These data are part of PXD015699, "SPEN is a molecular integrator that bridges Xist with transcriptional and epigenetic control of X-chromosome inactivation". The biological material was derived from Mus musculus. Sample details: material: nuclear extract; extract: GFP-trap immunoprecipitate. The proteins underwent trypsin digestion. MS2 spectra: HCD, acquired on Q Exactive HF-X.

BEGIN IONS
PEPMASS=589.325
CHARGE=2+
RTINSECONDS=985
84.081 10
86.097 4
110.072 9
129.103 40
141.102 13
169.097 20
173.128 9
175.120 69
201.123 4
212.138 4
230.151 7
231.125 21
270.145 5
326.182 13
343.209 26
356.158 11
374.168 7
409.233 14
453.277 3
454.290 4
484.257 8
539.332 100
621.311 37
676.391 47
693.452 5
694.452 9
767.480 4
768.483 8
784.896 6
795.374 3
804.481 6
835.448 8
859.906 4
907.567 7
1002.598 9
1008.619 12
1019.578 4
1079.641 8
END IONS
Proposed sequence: ASGGTKHPVPAR (confidence 99%)
Modifications: none
Elemental formula: C50H84N18O15
Calculated monoisotopic mass: 1176.6364 Da
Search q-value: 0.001
Protein's organism: Mus musculus
Residues the ladder does not order: A1-S2, G3-T5, P8-V9, P10-A11
What each peak is: 175.120 y1; 343.209 y3; 539.332 y5; 676.391 y6; 804.481 y7; 1019.578 y10; 374.168 b5; 835.448 b9; 326.182 y3-NH3; 356.158 b5-H2O; 484.257 b6-H2O; 621.311 b7-H2O; 141.102 int. PA-CO; 169.097 int. PA; 212.138 int. TK-H2O; 230.151 int. TK; 84.081 immonium K-NH3; 110.072 immonium H